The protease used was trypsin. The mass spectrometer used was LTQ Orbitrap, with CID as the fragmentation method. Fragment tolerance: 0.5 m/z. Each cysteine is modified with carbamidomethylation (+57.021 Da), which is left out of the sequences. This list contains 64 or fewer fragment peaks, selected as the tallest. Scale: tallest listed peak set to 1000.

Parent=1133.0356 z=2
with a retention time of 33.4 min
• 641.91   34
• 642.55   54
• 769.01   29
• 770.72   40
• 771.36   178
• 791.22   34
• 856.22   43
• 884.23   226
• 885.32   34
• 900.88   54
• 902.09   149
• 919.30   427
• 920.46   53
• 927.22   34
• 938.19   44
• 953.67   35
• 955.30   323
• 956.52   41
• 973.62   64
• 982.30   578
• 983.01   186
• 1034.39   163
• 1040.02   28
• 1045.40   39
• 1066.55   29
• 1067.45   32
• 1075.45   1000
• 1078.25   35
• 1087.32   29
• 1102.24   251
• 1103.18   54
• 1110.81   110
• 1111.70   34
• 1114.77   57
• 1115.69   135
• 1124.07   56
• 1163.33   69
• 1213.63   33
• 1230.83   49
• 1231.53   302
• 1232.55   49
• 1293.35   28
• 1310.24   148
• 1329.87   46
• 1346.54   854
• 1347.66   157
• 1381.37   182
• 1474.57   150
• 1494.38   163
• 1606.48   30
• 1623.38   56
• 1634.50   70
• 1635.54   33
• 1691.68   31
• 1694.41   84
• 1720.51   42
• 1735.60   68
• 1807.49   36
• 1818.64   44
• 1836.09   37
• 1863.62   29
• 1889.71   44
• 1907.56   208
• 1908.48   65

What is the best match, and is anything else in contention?
DADRLAELAFEDQCTTANPK [0.99]

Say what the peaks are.
m/z 791.22: y7
m/z 919.30: y8
m/z 1034.39: y9
m/z 1163.33: y10
m/z 1310.24: y11
m/z 1381.37: y12
m/z 1494.38: y13
m/z 1694.41: y15
m/z 982.30: y17 2+
m/z 1040.02: y18 2+
m/z 1075.45: y19 2+
m/z 771.36: b7
m/z 884.23: b8
m/z 955.30: b9
m/z 1102.24: b10
m/z 1231.53: b11
m/z 1346.54: b12
m/z 1474.57: b13
m/z 1634.50: b14
m/z 1735.60: b15
m/z 1907.56: b17
m/z 902.09: y8-NH3
m/z 1293.35: y11-NH3
m/z 938.19: b9-NH3
m/z 1818.64: b16-H2O
m/z 1889.71: b17-H2O
m/z 856.22: a8
m/z 927.22: a9
m/z 1124.07: p-H2O 2+
m/z 885.32: b8 isotope
m/z 920.46: y8 isotope
m/z 1103.18: b10 isotope
m/z 1232.55: b11 isotope
m/z 1347.66: b12 isotope
m/z 1635.54: b14 isotope
m/z 1908.48: b17 isotope

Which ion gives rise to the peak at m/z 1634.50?
m/z 1634.50 corresponds to b14, i.e. the first 14 residues (DADRLAELAFEDQC), charge 1+.

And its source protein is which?
Aldehyde-alcohol dehydrogenase (C8U37_1337, A0A2T5I843), residues 831 to 850.

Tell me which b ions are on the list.
b7, b8, b9, b10, b11, b12, b13, b14, b15 and b17.

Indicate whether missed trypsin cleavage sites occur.
1 missed: after R4.